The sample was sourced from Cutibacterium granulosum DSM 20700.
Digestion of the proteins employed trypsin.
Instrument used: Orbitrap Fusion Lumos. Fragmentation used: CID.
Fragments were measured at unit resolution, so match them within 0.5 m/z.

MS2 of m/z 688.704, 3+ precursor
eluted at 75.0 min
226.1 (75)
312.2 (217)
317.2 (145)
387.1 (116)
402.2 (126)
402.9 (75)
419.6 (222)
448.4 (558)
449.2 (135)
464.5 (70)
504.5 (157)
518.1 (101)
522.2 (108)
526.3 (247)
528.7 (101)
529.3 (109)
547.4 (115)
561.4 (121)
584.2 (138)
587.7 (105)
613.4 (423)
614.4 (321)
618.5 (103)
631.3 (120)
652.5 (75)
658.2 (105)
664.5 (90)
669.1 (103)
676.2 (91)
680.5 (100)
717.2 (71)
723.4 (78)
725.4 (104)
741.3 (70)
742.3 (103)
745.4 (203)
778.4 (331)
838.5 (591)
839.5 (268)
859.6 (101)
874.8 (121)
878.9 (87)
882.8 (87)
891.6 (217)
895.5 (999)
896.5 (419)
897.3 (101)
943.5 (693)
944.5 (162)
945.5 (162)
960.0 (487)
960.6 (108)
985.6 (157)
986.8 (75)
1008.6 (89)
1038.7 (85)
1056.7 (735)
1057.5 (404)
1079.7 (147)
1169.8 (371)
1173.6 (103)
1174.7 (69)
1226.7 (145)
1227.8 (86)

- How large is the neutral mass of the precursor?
  2063.090 Da. Working: subtract the proton mass 1.00728 from the m/z, then multiply by 3.

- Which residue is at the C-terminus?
  It is arginine (R).

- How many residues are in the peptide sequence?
  18 amino acid residues.

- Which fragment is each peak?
  - y2, 312.2
- y4, 526.3
- y5, 613.4
- y7, 838.5
- y8, 895.5
- y8++, 448.4
- y9, 1008.6
- y10++, 561.4
- y15++, 878.9
- b8, 943.5
- b9, 1056.7
- b9++, 528.7
- b10, 1169.8
- b11, 1226.7
- b17++, 945.5
- y6-H2O, 723.4
- y7 isotope, 839.5
- y8 isotope, 896.5
- b8 isotope, 944.5
- b9 isotope, 1057.5
- b11 isotope, 1227.8

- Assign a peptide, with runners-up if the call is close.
  - PPLFEVMEILGPQSTLHR (0.99)

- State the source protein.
  Glutamate--tRNA ligase (gltX, A0A9X5LUS0), residues 444 to 461.

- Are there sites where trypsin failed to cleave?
  No site was missed.

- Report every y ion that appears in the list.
  y2, y4, y5, y7, y8, y9, y10 and y15.